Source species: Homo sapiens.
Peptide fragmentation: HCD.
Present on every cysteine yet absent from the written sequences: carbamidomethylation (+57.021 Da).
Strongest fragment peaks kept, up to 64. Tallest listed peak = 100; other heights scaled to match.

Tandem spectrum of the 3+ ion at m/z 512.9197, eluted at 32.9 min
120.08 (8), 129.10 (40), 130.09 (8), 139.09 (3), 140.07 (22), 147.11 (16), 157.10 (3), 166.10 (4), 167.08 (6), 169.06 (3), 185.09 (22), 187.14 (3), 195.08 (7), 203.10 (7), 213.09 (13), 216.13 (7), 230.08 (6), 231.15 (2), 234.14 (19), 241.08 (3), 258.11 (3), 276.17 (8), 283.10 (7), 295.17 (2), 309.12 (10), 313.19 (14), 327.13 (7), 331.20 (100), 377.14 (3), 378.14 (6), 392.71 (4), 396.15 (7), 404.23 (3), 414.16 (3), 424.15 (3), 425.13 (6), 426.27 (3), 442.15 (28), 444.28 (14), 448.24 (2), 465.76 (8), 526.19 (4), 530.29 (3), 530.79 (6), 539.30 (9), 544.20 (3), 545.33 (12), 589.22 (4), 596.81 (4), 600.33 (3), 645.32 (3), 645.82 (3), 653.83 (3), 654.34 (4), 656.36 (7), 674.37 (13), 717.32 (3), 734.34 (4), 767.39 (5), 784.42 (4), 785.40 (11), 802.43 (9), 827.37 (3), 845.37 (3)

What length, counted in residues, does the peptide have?
A total of 13 residues.

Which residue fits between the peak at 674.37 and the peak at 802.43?
The residue mass of glutamine (Q) is 128.06, which matches the gap of 128.06.

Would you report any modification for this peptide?
No.

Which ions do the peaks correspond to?
120.08 imm F | 129.10 y1-H2O | 130.09 y1-NH3 | 147.11 y1 | 157.10 y3-H2O 2+ | 166.10 y3 2+ | 167.08 internal-PS-H2O | 185.09 internal-PS | 203.10 a2 | 213.09 b2-H2O | 216.13 y2-H2O | 230.08 internal-ND | 234.14 y2 | 258.11 internal-QE | 276.17 internal-FK | 313.19 y3-H2O | 327.13 b3-H2O | 331.20 y3 | 377.14 internal-NDF | 392.71 y7-H2O 2+ | 404.23 internal-FKQ | 426.27 y4-H2O | 442.15 b4-H2O | 444.28 y4 | 465.76 y8 2+ | 530.29 y9-H2O 2+ | 530.79 y9-NH3 2+ | 539.30 y9 2+ | 545.33 y5 | 589.22 b5-H2O | 596.81 y10 2+ | 645.32 y11-NH3 2+ | 645.82 y11-NH3 2+ iso1 | 653.83 y11 2+ | 654.34 y11 2+ iso1 | 656.36 y6-H2O | 674.37 y6 | 717.32 b6-H2O | 784.42 y7-H2O | 785.40 y7-NH3 | 802.43 y7 | 845.37 b7-H2O

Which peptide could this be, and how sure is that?
ETNDFKQETLPSK
Reliability: 0.99
Alternative assignments: none

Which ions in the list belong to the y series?
y1, y2, y3, y4, y5, y6, y7, y8, y9, y10 and y11.

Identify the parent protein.
Osteopontin (SPP1, P10451), residues 65 to 77.